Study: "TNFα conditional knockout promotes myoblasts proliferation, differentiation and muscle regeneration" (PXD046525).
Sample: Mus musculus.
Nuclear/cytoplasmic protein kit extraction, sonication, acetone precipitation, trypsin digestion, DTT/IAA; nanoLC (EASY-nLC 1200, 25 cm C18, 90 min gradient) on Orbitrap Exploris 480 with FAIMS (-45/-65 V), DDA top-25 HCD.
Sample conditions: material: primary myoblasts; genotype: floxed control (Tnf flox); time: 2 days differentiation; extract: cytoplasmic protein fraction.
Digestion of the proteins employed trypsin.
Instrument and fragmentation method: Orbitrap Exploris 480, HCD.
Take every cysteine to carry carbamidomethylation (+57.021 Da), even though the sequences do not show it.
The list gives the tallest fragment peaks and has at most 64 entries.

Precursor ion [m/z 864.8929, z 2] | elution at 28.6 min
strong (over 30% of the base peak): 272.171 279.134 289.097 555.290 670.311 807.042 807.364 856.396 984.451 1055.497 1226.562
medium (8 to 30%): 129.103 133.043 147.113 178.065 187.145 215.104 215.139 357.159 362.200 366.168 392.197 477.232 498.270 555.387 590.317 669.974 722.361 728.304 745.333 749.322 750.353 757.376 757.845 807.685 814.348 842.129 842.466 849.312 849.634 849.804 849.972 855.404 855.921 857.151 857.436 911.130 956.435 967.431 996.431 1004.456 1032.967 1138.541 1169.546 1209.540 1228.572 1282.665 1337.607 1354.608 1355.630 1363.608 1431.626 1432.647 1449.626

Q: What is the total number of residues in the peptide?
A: A total of 15 residues.

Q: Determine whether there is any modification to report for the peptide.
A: None.

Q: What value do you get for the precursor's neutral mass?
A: 1727.771 Da = 2 × (m/z − 1.00728).

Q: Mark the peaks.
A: {"272.171": "y2", "498.270": "y4", "555.290": "y5", "670.311": "y6", "856.396": "y7", "984.451": "y8", "1055.497": "y9", "1169.546": "y10", "1226.562": "y11", "1354.608": "y12", "215.139": "b2", "745.333": "b7", "967.431": "y8-NH3", "1209.540": "y11-NH3", "1337.607": "y12-NH3", "749.322": "y13-NH3++", "357.159": "b3-H2O", "728.304": "b7-NH3", "187.145": "a2", "289.097": "internal-CQ", "133.043": "immonium C(cam)"}

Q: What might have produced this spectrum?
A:
1. LTCQGNAQWDGPEPR (prob. 99%)

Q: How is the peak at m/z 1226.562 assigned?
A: Assignment for m/z 1226.562: y11, i.e. the last 11 residues (GNAQWDGPEPR), charge 1+.

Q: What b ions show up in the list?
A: b2 and b7.

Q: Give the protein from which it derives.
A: Sushi, von Willebrand factor type A, EGF and pentraxin domain-containing protein 1 (Svep1, A2AVA0), residues 479 to 493.